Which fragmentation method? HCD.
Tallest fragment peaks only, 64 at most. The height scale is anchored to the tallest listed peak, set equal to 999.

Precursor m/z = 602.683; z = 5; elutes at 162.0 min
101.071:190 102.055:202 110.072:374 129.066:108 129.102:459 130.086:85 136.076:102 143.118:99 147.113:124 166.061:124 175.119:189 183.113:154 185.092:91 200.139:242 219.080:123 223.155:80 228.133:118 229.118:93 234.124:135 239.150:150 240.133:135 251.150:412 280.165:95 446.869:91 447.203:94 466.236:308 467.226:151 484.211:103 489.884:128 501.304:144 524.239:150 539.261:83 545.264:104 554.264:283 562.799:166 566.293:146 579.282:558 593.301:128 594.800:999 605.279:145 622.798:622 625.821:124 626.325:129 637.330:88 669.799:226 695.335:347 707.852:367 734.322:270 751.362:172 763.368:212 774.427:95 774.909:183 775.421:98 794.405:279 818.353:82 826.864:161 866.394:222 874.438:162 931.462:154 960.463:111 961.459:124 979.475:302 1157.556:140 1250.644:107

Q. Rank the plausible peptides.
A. LHGQEQGHHGQEEQGLSPEHVEVYER
Posterior probability: 0.99

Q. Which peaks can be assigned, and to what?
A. 101.071 (Q immonium), 102.055 (E immonium), 110.072 (H immonium), 136.076 (Y immonium), 175.119 (y1), 185.092 (internal SP), 223.155 (a2), 229.118 (internal VE), 251.150 (b2), 446.869 (b12+++), 447.203 (b12+++ M+1), 466.236 (y7++), 467.226 (y3), 489.884 (b13+++), 566.293 (y4), 579.282 (y9++), 605.279 (b11++), 622.798 (y10++), 669.799 (b12++), 695.335 (y5), 707.852 (y12++), 734.322 (b13++), 763.368 (y13-NH3++), 794.405 (y6), 818.353 (b15-NH3++), 826.864 (b15++), 931.462 (y7), 1157.556 (y9)

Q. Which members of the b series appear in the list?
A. b2, b11, b12, b13 and b15.

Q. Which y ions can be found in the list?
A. y1, y3, y4, y5, y6, y7, y9, y10 and y12.

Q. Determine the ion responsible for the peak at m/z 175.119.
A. At m/z 175.119: y1, corresponding to the last residue (R), charge 1+.

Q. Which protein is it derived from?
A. Protamine-2 (PRM2, P04554), residues 21 to 46.